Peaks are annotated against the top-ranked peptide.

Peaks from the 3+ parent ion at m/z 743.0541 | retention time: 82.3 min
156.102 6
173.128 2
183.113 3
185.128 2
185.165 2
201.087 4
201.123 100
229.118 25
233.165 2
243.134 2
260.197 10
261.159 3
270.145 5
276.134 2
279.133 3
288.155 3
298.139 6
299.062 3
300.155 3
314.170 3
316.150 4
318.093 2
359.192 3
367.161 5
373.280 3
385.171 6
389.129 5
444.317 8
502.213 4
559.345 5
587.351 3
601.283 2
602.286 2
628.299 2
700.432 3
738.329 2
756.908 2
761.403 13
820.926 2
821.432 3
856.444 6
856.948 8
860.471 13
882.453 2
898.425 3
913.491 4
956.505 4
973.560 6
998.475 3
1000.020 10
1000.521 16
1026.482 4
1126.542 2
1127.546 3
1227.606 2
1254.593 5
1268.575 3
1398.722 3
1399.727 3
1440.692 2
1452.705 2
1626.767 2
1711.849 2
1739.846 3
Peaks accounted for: 260.197 [y2 +IK], 373.280 [y3 +L], 444.317 [y4 +A], 559.345 [y5 +D], 761.403 [y7 +SD], 860.471 [y8 +V], 973.560 [y9 +I], 820.926 [y14 2+], 856.444 [y15 2+ +A], 956.505 [y17 2+ +SI], 1000.020 [y18 2+ +S], 229.118 [b2 +DI], 316.150 [b3 +S], 738.329 [b7], 998.475 [b9 +IF], 1126.542 [b10 +Q], 1254.593 [b11 +Q], 298.139 [b3-H2O], 385.171 [b4-H2O], 201.123 [a2], 288.155 [a3], 185.128 [internal-IA], 233.165 [internal-IF-CO], 261.159 [internal-IF], 276.134 [internal-FQ], 300.155 [internal-DAL], 318.093 [internal-SDD], 359.192 [internal-SSIA], 389.129 [internal-SDDA], 821.432 [y14 2+ isotope], 856.948 [y15 2+ isotope], 1000.521 [y18 2+ isotope], 1127.546 [b10 isotope]
Match: DISSIAEIFQQIVSDDALIK with a sodium ion in place of a proton (+21.982 Da) (unlocalised) - fairly high, 90%
Organism: Coprothermobacter proteolyticus

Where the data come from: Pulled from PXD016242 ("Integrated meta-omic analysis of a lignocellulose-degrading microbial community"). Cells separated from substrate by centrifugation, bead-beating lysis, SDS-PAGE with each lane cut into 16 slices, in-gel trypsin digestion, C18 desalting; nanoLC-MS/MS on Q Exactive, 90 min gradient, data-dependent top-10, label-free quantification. Sample conditions: organism: SEM1b microbial consortium (Ruminiclostridium thermocellum, Coprothermobacter proteolyticus, Methanothermobacter thermautotrophicus and others); material: cells from culture; medium: spruce cellulose medium; time: 13 h. The enzyme used for digestion was trypsin. Fragmentation by HCD; spectra measured on Q Exactive.